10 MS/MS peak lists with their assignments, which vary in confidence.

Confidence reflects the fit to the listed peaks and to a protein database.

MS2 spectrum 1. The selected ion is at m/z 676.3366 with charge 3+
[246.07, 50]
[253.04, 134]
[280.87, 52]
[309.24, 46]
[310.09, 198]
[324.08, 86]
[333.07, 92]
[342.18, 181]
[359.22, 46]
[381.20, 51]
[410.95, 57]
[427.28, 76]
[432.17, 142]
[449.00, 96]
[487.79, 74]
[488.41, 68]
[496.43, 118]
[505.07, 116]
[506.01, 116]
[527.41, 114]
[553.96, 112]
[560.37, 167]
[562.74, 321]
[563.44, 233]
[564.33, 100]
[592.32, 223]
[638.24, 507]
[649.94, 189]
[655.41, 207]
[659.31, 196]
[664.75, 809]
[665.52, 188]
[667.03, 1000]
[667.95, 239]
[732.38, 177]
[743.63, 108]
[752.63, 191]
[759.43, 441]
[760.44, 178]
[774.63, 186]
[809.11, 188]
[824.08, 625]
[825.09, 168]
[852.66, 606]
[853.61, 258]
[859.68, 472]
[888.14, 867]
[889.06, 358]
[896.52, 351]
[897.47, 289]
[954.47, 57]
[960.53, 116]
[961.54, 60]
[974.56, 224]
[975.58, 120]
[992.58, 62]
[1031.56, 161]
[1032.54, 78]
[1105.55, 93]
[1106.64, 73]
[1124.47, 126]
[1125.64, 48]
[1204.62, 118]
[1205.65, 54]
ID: DHASIQM(cam)NVAEVDKVTGR
P(correct): 50%
Other candidates: (cam)-DHASIQMNVAEVDKVTGR (confidence 10%); DHASIQMNVAEVD(cam)KVTGR (confidence 5%); something else (confidence 35%)
Peak annotations (first sequence): 253.04 = b2 | 280.87 = y5^2+ | 324.08 = b3 | 333.07 = y3 | 410.95 = b4 | 432.17 = y4 | 487.79 = y9^2+ | 527.41 = b9^2+ | 553.96 = b10-18^2+ | 560.37 = y5 | 562.74 = b10^2+ | 638.24 = y17^3+ | 752.63 = y13^2+ | 774.63 = y7 | 809.11 = y14^2+ | 852.66 = y15^2+ | 888.14 = y16^2+ | 954.47 = b8 | 974.56 = y9 | 975.58 = y9 isotope | 1124.47 = b10 | 1125.64 = b10 isotope

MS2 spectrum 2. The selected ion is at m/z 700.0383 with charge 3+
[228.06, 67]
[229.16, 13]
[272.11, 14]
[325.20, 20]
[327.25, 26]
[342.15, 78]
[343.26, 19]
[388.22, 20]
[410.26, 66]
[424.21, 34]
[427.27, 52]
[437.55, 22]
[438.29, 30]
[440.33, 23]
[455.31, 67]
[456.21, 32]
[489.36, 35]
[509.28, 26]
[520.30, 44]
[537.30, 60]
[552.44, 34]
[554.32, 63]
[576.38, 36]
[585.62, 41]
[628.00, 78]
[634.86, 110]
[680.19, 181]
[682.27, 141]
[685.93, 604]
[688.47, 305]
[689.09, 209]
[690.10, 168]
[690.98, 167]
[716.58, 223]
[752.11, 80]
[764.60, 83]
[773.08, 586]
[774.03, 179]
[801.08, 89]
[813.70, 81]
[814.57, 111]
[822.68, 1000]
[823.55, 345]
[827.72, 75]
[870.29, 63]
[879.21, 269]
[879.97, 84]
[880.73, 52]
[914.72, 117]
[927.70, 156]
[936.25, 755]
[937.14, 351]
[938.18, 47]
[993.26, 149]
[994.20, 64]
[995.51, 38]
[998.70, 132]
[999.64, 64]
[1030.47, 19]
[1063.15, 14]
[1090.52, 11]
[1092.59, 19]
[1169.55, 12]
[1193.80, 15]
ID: LNNLVLFDK(carb)ATYDKLC(cam)K
P(correct): 90%
Modifications: carbamylation on K9 and carbamidomethylation on C16
Explained intensity: 49%
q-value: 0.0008
Peak annotations: 342.15 = b3 | 437.55 = b4-18 | 438.29 = b4-17 | 455.31 = b4 | 554.32 = b5 | 585.62 = y9^2+ | 628.00 = b11-18^2+ | 716.58 = y11^2+ | 773.08 = y12^2+ | 813.70 = y13-18^2+ | 814.57 = b7 | 822.68 = y13^2+ | 870.29 = y14-18^2+ | 879.21 = y14^2+ | 927.70 = y7 | 936.25 = y15^2+ | 993.26 = y16^2+ | 998.70 = y8 | 999.64 = y8 isotope

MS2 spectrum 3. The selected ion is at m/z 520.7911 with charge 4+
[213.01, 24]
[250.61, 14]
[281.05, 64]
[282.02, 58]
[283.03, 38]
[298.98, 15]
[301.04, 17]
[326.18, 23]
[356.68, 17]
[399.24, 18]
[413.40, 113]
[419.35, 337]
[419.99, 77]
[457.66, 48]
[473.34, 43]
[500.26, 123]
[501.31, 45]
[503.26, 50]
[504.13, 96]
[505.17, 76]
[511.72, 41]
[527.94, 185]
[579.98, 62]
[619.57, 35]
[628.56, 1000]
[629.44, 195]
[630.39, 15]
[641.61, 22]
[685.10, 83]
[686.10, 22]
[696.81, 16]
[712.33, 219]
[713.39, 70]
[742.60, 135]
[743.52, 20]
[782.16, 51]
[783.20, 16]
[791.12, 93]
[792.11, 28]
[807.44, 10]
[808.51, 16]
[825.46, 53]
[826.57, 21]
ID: (carb)-SKGLAPDLPEDLYHLIKK
P(correct): 65%
Other candidates: SK(carb)GLAPDLPEDLYHLIKK (confidence 20%)
Peak annotations (first sequence): 413.40 = b8^2+ | 419.35 = y10^3+ | 500.26 = b5 | 527.94 = y13^3+ | 579.98 = y9^2+ | 628.56 = y10^2+ | 685.10 = y11^2+ | 712.33 = b7 | 713.39 = b7 isotope | 742.60 = y12^2+ | 791.12 = y13^2+ | 825.46 = b8

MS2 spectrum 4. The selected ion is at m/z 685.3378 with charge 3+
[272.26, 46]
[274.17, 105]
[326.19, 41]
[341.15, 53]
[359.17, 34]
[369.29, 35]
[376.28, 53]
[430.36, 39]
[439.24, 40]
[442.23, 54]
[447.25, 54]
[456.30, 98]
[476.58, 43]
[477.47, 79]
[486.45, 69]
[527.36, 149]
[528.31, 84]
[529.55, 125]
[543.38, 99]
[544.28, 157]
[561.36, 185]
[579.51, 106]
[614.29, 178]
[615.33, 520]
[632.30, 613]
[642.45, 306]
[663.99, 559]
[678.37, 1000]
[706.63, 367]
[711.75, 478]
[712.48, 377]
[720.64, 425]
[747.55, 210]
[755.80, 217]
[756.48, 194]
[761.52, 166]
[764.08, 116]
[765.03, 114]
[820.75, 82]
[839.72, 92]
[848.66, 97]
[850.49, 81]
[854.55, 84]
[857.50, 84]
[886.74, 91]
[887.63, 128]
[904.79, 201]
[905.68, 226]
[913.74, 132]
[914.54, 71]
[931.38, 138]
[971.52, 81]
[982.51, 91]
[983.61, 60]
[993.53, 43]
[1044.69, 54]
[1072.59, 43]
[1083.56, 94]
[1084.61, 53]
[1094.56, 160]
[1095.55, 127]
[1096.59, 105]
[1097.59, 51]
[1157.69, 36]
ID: no peptide assigned

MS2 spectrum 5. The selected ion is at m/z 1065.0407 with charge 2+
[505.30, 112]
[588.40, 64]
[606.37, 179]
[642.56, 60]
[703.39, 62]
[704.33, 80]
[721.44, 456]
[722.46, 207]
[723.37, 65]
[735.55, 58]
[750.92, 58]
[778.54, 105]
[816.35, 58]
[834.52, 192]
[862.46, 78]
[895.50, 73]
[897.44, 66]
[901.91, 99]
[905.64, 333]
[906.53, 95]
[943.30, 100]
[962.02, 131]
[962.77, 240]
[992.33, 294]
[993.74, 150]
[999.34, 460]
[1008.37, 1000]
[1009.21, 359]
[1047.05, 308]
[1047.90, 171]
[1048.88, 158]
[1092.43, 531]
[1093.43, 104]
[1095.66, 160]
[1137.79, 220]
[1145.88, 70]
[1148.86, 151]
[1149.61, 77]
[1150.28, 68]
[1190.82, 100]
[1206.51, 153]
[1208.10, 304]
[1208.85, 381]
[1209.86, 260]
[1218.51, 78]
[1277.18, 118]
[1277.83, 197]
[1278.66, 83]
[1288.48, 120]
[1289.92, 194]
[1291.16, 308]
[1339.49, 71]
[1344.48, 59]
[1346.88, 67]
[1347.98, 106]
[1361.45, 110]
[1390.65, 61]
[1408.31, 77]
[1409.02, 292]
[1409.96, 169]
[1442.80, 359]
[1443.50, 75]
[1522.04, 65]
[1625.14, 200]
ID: (carb)-APGIILLDEATSALDTSNER
P(correct): 90%
Modifications: carbamylation on the N-terminus
Explained intensity: 40%
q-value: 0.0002
Peak annotations: 505.30 = y4 | 588.40 = y5-18 | 606.37 = y5 | 704.33 = y6-17 | 721.44 = y6 | 722.46 = y6 isotope | 834.52 = y7 | 905.64 = y8 | 906.53 = y8 isotope | 999.34 = y19-18^2+ | 1008.37 = y19^2+ | 1137.79 = b11 | 1277.83 = b13-18 | 1278.66 = b13-18 isotope | 1390.65 = y13-18 | 1409.02 = b14 | 1409.96 = b14 isotope | 1522.04 = y14 | 1625.14 = b16

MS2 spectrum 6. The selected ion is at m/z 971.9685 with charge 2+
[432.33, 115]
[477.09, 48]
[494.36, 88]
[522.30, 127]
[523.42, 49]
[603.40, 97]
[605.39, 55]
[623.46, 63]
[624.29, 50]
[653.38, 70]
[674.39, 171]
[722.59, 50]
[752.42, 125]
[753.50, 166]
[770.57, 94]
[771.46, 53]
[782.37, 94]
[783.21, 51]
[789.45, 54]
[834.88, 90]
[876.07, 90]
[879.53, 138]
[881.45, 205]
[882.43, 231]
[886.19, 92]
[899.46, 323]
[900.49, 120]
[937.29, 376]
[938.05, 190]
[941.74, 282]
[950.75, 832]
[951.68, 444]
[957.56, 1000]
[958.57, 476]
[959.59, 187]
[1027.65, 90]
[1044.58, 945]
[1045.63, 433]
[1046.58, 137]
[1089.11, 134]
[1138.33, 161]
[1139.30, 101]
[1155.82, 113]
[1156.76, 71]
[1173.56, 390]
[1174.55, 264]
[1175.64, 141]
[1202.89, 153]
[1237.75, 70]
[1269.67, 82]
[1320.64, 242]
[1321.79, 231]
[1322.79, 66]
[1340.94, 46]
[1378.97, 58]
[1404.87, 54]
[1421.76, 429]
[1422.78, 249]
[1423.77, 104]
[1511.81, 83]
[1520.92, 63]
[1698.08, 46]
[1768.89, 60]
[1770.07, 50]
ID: GFAFVTFESPADAK(carb)DAAR
P(correct): 90%
Modifications: carbamylation on K14
Explained intensity: 60%
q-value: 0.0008
Peak annotations: 432.33 = y4 | 494.36 = a5 | 522.30 = b5 | 523.42 = b5 isotope | 603.40 = y5 | 605.39 = b6-18 | 623.46 = b6 | 674.39 = y6 | 752.42 = b7-18 | 770.57 = b7 | 789.45 = y7 | 834.88 = y15^2+ | 881.45 = b8-18 | 882.43 = b8-17 | 899.46 = b8 | 900.49 = b8 isotope | 957.56 = y9 | 958.57 = y9 isotope | 1044.58 = y10 | 1045.63 = y10 isotope | 1173.56 = y11 | 1174.55 = y11 isotope | 1269.67 = b12 | 1320.64 = y12 | 1321.79 = y12 isotope | 1421.76 = y13 | 1422.78 = y13 isotope | 1511.81 = b14 | 1520.92 = y14 | 1768.89 = b17 | 1770.07 = b17 isotope

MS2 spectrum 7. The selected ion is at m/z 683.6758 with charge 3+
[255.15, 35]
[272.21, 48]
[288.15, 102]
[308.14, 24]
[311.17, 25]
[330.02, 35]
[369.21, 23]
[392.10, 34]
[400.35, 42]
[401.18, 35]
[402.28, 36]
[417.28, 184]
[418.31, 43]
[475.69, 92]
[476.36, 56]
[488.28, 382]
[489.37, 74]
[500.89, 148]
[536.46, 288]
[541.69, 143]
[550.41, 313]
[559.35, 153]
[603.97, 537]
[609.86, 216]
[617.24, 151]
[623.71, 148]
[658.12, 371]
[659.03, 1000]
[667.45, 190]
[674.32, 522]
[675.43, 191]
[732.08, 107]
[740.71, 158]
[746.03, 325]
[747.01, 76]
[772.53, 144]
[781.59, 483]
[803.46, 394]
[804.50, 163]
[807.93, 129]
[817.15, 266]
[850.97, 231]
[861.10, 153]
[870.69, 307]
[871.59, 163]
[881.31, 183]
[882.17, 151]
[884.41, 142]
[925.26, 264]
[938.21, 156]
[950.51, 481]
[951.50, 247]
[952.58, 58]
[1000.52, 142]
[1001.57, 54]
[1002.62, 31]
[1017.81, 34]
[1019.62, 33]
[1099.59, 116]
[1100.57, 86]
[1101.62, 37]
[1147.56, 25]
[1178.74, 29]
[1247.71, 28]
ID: VTQD(cam)ELKEVFEDAAEIR
P(correct): 25%
Other candidates: VTQDE(cam)LKEVFEDAAEIR (confidence 20%); VTQDELK(cam)EVFEDAAEIR (confidence 15%); something else (confidence 40%)
Peak annotations (first sequence): 288.15 = y2 | 311.17 = b3-18 | 400.35 = y3-17 | 402.28 = y7^2+ | 417.28 = y3 | 418.31 = y3 isotope | 475.69 = y8^2+ | 488.28 = y4 | 489.37 = y4 isotope | 500.89 = b8^2+ | 550.41 = b9^2+ | 559.35 = y5 | 617.24 = y15^3+ | 623.71 = b10^2+ | 674.32 = y6 | 675.43 = y6 isotope | 746.03 = b12^2+ | 772.53 = b13-18^2+ | 781.59 = b13^2+ | 803.46 = y7 | 804.50 = y7 isotope | 807.93 = b14-18^2+ | 817.15 = b14^2+ | 861.10 = y14^2+ | 881.31 = b15^2+ | 925.26 = y15^2+ | 938.21 = b16^2+ | 950.51 = y8 | 951.50 = y8 isotope | 1000.52 = b8 | 1001.57 = b8 isotope | 1099.59 = b9 | 1100.57 = b9 isotope | 1178.74 = y10

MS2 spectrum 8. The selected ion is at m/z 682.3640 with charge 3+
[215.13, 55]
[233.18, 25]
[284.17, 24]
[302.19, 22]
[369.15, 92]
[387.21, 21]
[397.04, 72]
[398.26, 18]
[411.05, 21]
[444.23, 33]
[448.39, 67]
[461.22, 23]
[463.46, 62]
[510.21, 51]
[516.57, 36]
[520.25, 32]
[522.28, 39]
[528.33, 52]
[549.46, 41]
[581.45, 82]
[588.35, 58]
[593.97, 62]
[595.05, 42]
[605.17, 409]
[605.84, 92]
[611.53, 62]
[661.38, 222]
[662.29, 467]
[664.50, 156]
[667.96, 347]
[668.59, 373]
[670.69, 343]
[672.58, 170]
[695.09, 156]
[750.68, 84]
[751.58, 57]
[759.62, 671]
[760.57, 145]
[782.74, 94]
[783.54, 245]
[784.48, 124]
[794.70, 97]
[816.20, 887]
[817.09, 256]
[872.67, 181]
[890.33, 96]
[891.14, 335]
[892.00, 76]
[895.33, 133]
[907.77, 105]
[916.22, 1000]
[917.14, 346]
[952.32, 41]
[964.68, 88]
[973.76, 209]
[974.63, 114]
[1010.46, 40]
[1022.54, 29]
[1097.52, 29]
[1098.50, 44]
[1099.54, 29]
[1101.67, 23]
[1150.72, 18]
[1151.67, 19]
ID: VDSLLENLEK(carb)IEKEQSK
P(correct): 40%
Other candidates: VDSLLENLEKIEK(carb)EQSK (confidence 40%); VDSLLENLEKIEKEQSK(carb) (confidence 5%); something else (confidence 15%)
Peak annotations (first sequence): 215.13 = b2 | 284.17 = b3-18 | 302.19 = b3 | 510.21 = b5-18 | 528.33 = b5 | 581.45 = y9^2+ | 695.09 = y11^2+ | 759.62 = y12^2+ | 816.20 = y13^2+ | 872.67 = y14^2+ | 916.22 = y15^2+ | 964.68 = y16-18^2+ | 973.76 = y16^2+

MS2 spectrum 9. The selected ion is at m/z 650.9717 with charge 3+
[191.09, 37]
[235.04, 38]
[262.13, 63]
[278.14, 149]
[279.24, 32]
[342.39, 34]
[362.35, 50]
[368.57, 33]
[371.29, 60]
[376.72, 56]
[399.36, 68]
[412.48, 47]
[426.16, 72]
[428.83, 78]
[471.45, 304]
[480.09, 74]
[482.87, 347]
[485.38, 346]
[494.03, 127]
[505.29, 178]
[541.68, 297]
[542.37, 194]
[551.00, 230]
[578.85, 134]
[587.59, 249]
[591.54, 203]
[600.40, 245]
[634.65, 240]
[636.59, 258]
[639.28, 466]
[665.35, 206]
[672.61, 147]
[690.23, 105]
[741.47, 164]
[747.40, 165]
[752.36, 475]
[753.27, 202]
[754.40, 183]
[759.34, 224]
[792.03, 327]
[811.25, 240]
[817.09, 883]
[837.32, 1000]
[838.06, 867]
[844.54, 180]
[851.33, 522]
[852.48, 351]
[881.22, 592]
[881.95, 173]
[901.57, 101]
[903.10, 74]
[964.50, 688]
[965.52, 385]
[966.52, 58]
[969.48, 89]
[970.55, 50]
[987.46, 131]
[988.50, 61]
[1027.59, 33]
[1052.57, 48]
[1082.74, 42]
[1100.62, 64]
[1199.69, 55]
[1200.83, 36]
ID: (carb)-FSPNSSNPIIVSC(cam)GWDK
P(correct): 75%
Other candidates: something else (confidence 25%)
Peak annotations: 191.09 = b1 | 262.13 = y2 | 278.14 = b2 | 376.72 = y6^2+ | 426.16 = y7^2+ | 428.83 = b8-18^2+ | 482.87 = y8^2+ | 485.38 = b9-18^2+ | 505.29 = y4 | 551.00 = b10^2+ | 578.85 = y10-18^2+ | 591.54 = b11-18^2+ | 600.40 = b11^2+ | 665.35 = y5 | 752.36 = y6 | 753.27 = y6 isotope | 759.34 = b7-18 | 837.32 = y15^2+ | 851.33 = y7 | 852.48 = y7 isotope | 881.22 = y16^2+ | 903.10 = b16^2+ | 964.50 = y8 | 965.52 = y8 isotope | 969.48 = b9-18 | 970.55 = b9-18 isotope | 987.46 = b9 | 988.50 = b9 isotope | 1100.62 = b10 | 1199.69 = b11 | 1200.83 = b11 isotope

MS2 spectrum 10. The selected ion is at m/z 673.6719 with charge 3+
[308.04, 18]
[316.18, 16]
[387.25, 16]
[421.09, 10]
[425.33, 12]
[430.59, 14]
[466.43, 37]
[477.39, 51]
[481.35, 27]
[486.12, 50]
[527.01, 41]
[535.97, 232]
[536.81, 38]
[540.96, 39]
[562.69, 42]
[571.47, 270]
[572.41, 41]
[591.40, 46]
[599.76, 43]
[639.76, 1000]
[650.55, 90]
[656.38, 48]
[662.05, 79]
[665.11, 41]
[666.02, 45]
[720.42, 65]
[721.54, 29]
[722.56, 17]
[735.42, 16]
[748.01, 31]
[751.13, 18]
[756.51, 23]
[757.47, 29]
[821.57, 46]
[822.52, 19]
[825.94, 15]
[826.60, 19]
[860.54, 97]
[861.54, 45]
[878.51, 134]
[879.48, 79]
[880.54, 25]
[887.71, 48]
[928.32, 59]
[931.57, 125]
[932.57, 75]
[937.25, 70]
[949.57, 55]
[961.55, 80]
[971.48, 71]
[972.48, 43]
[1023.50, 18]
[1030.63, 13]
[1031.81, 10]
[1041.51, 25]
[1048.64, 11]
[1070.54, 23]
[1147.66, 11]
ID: (cam)-GHVFEESQVAGTPMFVVK
P(correct): 20%
Other candidates: GH(cam)VFEESQVAGTPMFVVK (confidence 10%); something else (confidence 70%)
Peak annotations (first sequence): 535.97 = b9^2+ | 571.47 = b10^2+ | 599.76 = b11^2+ | 650.55 = b12^2+ | 720.42 = y6 | 721.54 = y6 isotope | 756.51 = b6 | 821.57 = y7 | 822.52 = y7 isotope | 860.54 = y8-18 | 878.51 = y8 | 879.48 = y8 isotope | 931.57 = y9-18 | 949.57 = y9 | 971.48 = b8 | 972.48 = b8 isotope | 1048.64 = y10 | 1070.54 = b9

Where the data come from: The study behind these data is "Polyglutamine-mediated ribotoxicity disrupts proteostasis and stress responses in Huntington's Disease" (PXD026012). The study's record names Homo sapiens and Mus musculus. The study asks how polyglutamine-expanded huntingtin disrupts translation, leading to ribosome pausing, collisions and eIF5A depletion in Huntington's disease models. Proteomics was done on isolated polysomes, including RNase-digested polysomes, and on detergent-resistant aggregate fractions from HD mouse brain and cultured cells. The peptides result from digestion with trypsin. Expect fragment mass errors of up to 0.5 m/z.